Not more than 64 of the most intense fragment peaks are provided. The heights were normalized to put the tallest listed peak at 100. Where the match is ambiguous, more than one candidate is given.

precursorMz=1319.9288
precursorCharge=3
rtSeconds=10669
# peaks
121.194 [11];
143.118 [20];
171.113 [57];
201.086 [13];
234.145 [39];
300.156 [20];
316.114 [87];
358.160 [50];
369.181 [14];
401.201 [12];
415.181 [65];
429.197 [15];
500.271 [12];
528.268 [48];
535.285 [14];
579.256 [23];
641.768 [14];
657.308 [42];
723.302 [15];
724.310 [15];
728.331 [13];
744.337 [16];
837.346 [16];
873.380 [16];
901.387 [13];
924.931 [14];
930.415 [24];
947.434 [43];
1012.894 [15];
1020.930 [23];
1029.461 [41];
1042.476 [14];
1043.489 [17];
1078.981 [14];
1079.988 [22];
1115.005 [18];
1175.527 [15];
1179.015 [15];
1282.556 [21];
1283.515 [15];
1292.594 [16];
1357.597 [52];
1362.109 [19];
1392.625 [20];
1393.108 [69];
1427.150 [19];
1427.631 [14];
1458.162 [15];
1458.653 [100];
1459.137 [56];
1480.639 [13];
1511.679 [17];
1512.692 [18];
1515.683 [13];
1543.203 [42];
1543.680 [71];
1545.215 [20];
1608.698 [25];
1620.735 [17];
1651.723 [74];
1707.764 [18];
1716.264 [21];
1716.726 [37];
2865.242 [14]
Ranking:
1. VAEDLESEGLMAEEVQAVQQQEVYGM(ox)MPRDETDSK (toss-up, 50%)
2. VAEDLESEGLMAEEVQAVQQQEVYGMM(ox)PRDETDSK (toss-up, 45%)
The fragments leave the site open.
Organism: Homo sapiens
Precursor neutral mass: 3956.765 Da
Explained peaks under the best match: 143.118 is a_2, 171.113 is b_2, 234.145 is y_2, 300.156 is b_3, 316.114 is int AED, 358.160 is int EDL, 415.181 is b_4, 429.197 is int AEDL, 500.271 is a_5, 528.268 is b_5, 579.256 is y_5, 641.768 is y_11++, 657.308 is b_6, 723.302 is y_12++, 744.337 is b_7, 837.346 is y_14++, 873.380 is b_8, 901.387 is y_15++, 930.415 is b_9, 947.434 is y_8, 1020.930 is y_17-NH3++, 1029.461 is y_17++, 1043.489 is b_10, 1078.981 is y_18++, 1282.556 is y_11, 1292.594 is y_22++, 1392.625 is y_24++, 1458.162 is y_25++, 1543.203 is y_27++

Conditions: The biological material was derived from Homo sapiens. Recorded for this sample: method: Q Exactive, LC-MS/MS. enzyme=trypsin. The peptide ions were fragmented by HCD.